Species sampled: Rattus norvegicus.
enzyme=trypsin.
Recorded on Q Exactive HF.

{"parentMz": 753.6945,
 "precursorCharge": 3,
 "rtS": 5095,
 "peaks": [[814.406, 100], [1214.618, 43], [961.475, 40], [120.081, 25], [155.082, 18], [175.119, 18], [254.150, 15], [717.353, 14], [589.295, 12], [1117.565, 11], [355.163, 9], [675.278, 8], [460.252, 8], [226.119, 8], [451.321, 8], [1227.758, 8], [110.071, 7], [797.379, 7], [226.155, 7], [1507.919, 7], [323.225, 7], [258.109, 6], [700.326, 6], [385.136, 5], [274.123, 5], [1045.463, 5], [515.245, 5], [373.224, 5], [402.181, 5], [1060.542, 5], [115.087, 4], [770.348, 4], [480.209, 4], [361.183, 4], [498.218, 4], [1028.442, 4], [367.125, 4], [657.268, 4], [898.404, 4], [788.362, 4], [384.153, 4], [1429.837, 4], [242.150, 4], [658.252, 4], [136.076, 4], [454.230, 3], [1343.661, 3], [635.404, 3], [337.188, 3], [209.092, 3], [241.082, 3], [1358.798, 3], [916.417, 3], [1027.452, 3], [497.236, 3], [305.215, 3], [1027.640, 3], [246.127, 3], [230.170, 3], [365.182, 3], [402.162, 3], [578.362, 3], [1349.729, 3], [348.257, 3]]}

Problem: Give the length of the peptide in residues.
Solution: A total of 20 residues.

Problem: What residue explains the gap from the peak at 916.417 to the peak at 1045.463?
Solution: Gap: 129.046 | Match: glutamate (E) | Residue mass: 129.043

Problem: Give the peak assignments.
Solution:
y1 175.119
y3 361.183
y4 460.252
y5 589.295
y6 717.353
y7 814.406
y8 961.475
y9 1060.542
y10 1117.565
y11 1214.618
y12 1343.661
b4 402.162
b5 515.245
b6 675.278
b7 788.362
b8 916.417
b9 1045.463
y6-NH3 700.326
y7-NH3 797.379
b4-H2O 384.153
b4-NH3 385.136
b5-H2O 497.236
b5-NH3 498.218
b6-H2O 657.268
b6-NH3 658.252
b7-H2O 770.348
b8-H2O 898.404
b9-H2O 1027.452
b9-NH3 1028.442
internal-PG 155.082
internal-PQ 226.119
internal-LQ 242.150
internal-LC[+57.0215]-CO 246.127
internal-PGV 254.150
internal-QE 258.109
internal-LC[+57.0215] 274.123
internal-QEP 355.163
internal-C[+57.0215]LQ 402.181
internal-PQEV 454.230
Imm-F 120.081

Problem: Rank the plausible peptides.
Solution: QDGTLC[+57.0215]LQEPGVFPQEVADR
Confidence: 0.99
Could also be: none